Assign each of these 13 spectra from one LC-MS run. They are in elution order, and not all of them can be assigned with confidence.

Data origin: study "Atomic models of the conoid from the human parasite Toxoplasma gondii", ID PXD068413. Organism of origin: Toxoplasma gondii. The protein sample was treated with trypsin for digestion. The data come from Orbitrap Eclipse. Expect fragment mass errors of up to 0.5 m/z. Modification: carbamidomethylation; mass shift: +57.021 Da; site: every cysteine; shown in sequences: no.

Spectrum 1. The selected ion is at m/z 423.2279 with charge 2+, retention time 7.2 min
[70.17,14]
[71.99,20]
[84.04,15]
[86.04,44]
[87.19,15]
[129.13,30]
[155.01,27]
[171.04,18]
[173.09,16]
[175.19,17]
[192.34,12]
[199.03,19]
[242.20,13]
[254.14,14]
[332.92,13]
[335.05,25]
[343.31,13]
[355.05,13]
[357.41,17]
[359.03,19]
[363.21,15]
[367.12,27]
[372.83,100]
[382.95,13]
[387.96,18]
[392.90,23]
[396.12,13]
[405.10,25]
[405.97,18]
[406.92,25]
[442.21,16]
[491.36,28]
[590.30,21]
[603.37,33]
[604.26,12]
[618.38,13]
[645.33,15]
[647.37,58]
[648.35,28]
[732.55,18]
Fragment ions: 70.17 P immonium, 71.99 V immonium, 171.04 a2, 175.19 y1, 199.03 b2, 355.05 b4, 363.21 y3, 372.83 y7²⁺, 491.36 y4, 590.30 y5, 647.37 y6, 648.35 y6+i
Candidate peptides:
1. TPGVQTSR | 0.95
Mods: none
Backbone bonds with an ion: 6 of 7
Taxon: Toxoplasma gondii
Precursor neutral mass: 844.441 Da

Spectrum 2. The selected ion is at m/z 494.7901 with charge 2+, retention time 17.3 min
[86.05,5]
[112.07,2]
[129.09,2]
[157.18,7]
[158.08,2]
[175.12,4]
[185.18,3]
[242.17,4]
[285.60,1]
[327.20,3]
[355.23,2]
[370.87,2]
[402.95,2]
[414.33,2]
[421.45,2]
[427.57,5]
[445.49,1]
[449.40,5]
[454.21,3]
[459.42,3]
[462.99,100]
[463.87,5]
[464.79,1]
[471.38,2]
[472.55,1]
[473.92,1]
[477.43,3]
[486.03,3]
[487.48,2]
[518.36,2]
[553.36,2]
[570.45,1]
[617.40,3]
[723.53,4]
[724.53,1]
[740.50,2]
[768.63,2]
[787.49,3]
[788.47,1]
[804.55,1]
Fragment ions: 86.05 L/I immonium, 175.12 y1, 185.18 b2, 242.17 b3, 327.20 a4, 355.23 b4, 402.95 y7²⁺, 454.21 b5, 459.42 y8²⁺, 486.03 prec-H2O²⁺, 617.40 y5-NH3, 787.49 y7-NH3, 788.47 y7-NH3+i
Candidate peptides:
1. ALGLVGM[+15.9949]RR | 0.95
Mods: oxidation on M7
Backbone bonds with an ion: 6 of 8
Taxon: Toxoplasma gondii
Precursor neutral mass: 987.566 Da

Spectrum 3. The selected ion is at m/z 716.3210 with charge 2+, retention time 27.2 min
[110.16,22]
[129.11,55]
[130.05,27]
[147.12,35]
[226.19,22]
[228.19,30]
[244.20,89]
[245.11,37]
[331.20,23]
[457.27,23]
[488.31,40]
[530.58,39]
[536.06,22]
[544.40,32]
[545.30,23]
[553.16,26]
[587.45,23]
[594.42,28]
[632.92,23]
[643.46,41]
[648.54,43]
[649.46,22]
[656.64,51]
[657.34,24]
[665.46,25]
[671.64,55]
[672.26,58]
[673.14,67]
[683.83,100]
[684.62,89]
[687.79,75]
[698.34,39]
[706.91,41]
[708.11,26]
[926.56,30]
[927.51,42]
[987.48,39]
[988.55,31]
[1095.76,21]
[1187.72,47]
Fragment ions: none made
Candidate peptides: not identified
Precursor neutral mass: 1430.627 Da

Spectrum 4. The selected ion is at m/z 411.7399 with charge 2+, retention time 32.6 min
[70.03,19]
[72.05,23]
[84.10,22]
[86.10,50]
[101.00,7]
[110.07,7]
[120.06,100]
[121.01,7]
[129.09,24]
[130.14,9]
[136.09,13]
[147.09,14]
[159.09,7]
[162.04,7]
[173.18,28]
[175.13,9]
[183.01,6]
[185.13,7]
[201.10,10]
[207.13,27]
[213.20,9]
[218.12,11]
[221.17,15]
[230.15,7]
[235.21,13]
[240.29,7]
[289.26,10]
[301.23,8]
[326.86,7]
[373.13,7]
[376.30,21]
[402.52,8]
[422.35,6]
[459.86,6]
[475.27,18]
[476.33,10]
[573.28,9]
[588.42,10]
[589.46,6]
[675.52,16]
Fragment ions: 72.05 V immonium, 86.10 L/I immonium, 129.09 y1-H2O, 147.09 y1, 201.10 y2-NH3, 207.13 a2, 218.12 y2, 235.21 b2, 289.26 y3, 376.30 y4, 475.27 y5, 588.42 y6, 675.52 y7
Candidate peptides:
1. FSIVSAAK | 0.99
Mods: none
Backbone bonds with an ion: 7 of 7
Taxon: Toxoplasma gondii
Precursor neutral mass: 821.465 Da

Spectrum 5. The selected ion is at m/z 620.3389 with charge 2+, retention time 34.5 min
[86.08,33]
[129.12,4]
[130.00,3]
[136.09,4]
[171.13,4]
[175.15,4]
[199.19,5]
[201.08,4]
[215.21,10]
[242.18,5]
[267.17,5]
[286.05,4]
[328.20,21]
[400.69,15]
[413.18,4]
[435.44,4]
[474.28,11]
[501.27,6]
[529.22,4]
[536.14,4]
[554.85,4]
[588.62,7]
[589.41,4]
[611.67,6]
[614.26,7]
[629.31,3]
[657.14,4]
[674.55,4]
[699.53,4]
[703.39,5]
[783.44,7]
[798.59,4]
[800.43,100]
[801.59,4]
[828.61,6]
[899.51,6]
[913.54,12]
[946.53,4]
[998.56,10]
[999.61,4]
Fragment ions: 175.15 y1, 242.18 b2, 529.22 y4, 699.53 y6, 899.51 y8, 998.56 y9, 999.61 y9+i
Candidate peptides:
1. LQVAEAVEPQR | 0.95
Mods: none
Backbone bonds with an ion: 5 of 10
Taxon: Toxoplasma gondii
Precursor neutral mass: 1238.663 Da

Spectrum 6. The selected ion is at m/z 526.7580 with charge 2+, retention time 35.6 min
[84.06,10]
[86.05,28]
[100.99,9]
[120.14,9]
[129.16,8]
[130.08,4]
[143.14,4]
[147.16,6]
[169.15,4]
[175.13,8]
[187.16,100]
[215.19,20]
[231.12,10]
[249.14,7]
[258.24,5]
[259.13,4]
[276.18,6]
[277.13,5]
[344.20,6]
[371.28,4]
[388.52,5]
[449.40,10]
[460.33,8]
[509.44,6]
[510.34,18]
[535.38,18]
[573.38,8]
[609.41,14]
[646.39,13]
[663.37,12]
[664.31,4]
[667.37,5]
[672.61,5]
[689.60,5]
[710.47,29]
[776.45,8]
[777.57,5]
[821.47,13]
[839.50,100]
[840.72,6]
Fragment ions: none made
Candidate peptides: no confident match
Precursor neutral mass: 1051.501 Da

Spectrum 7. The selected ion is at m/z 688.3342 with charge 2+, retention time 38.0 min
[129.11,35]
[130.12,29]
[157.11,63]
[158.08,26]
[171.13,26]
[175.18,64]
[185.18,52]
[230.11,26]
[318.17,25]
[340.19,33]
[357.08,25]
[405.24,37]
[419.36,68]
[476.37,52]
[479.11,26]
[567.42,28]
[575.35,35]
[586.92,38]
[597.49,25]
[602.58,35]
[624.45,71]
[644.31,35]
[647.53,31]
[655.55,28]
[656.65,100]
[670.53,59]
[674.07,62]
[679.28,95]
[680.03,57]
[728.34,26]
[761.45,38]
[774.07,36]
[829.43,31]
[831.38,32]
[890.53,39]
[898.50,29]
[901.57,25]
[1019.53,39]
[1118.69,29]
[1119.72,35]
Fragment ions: none made
Candidate peptides: no reliable match
Precursor neutral mass: 1374.654 Da

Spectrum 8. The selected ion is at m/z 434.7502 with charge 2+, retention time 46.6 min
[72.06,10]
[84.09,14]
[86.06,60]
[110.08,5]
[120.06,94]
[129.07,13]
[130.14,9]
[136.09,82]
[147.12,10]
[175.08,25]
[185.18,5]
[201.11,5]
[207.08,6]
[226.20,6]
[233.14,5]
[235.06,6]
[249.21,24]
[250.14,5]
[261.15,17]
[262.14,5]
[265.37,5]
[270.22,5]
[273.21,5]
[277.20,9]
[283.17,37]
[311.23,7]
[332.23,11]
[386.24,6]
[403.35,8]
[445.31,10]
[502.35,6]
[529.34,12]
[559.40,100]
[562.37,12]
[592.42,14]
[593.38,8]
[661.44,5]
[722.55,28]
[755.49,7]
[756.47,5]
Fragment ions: 120.06 F immonium, 129.07 y1-H2O, 136.09 Y immonium, 147.12 y1, 249.21 a2, 261.15 y2, 277.20 b2, 332.23 y3, 445.31 y4, 592.42 y5, 722.55 b6, 755.49 y6
Candidate peptides:
1. LYFLANK | 0.95
Mods: none
Backbone bonds with an ion: 6 of 6
Taxon: Toxoplasma gondii
Precursor neutral mass: 867.486 Da

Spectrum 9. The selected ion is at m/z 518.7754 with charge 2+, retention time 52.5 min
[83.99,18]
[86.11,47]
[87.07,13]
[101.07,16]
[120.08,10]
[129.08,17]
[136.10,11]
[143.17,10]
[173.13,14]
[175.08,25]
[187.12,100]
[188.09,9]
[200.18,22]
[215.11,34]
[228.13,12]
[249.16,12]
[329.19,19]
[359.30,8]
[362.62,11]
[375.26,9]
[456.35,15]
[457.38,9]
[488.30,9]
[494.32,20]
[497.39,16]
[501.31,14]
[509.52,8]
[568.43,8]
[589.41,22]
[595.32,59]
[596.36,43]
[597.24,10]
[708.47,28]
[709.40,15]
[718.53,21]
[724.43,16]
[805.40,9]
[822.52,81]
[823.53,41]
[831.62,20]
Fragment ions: 86.11 L/I immonium, 120.08 F immonium, 175.08 y1, 187.12 a2, 215.11 b2, 329.19 b3, 494.32 y4, 595.32 y5, 708.47 y6, 709.40 y6+i, 805.40 y7-NH3, 822.52 y7, 823.53 y7+i
Candidate peptides:
1. TLNITGFDR | 0.90
Mods: none
Backbone bonds with an ion: 5 of 8
Taxon: Toxoplasma gondii
Precursor neutral mass: 1035.536 Da

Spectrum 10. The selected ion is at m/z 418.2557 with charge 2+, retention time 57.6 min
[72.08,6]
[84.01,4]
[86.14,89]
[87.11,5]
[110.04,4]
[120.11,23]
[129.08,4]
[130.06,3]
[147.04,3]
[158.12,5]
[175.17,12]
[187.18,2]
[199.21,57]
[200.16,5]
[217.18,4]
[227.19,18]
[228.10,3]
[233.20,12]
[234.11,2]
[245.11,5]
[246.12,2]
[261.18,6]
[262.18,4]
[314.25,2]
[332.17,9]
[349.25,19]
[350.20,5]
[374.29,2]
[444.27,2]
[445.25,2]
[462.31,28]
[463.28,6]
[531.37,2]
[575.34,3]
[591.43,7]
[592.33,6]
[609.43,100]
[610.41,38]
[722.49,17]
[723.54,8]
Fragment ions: 120.11 F immonium, 158.12 y1-NH3, 175.17 y1, 199.21 a2, 227.19 b2, 245.11 y2-NH3, 262.18 y2, 332.17 y3-NH3, 349.25 y3, 350.20 y3+i, 374.29 b3, 444.27 y4-H2O, 445.25 y4-NH3, 462.31 y4, 463.28 y4+i, 591.43 y5-H2O, 609.43 y5, 610.41 y5+i, 722.49 y6, 723.54 y6+i
Candidate peptides:
1. LLFLSSR | 0.98
Mods: none
Backbone bonds with an ion: 6 of 6
Taxon: Toxoplasma gondii
Precursor neutral mass: 834.497 Da

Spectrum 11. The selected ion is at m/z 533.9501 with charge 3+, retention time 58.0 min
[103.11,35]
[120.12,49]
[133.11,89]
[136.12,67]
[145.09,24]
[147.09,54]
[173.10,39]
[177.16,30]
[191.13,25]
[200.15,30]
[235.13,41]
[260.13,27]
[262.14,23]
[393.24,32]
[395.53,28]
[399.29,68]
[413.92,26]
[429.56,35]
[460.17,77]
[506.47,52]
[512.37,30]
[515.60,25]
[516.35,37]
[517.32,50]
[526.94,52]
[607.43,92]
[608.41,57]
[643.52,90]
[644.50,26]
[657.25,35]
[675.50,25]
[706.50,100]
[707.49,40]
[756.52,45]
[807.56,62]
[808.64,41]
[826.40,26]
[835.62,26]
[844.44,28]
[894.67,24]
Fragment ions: none made
Candidate peptides: not identified
Precursor neutral mass: 1598.828 Da

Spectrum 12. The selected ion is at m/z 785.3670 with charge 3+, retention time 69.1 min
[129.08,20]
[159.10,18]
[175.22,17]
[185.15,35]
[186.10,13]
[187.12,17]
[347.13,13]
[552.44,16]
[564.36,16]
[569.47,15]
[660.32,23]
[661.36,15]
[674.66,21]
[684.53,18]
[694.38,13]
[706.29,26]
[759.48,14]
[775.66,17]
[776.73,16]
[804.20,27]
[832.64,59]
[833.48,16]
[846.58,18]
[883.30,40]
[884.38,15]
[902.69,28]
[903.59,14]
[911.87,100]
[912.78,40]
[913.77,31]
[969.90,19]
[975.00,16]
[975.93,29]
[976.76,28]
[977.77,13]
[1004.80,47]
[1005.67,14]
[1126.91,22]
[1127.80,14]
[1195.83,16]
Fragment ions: 159.10 W immonium, 175.22 y1, 187.12 b2, 347.13 b3, 552.44 y10²⁺, 674.66 y12²⁺, 775.66 y14²⁺, 804.20 y15²⁺, 832.64 y16²⁺, 883.30 y17²⁺, 902.69 y18-H2O²⁺, 911.87 y18²⁺, 1004.80 y19²⁺
Candidate peptides:
1. EGCWGTGGSDEDGVVYVAALRR | 0.90
Mods: only the fixed ones
Backbone bonds with an ion: 10 of 21
Taxon: Toxoplasma gondii
Precursor neutral mass: 2353.079 Da

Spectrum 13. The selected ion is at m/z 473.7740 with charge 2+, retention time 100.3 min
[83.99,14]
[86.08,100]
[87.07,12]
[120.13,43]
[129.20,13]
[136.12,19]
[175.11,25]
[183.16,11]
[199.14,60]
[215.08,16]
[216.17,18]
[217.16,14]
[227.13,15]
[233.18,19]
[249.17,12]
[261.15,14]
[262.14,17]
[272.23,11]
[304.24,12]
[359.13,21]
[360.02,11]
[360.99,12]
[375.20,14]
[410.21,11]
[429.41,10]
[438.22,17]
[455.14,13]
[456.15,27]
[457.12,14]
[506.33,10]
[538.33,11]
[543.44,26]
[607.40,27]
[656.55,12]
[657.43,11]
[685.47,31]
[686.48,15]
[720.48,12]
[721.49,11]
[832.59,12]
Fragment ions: 175.11 y1, 199.14 a2, 227.13 b2, 262.14 y2, 455.14 b4, 685.47 b6, 686.48 b6+i, 720.48 y6
Candidate peptides:
1. IIDLMVSR | 0.60
2. another sequence or form | 0.40
Precursor neutral mass: 945.533 Da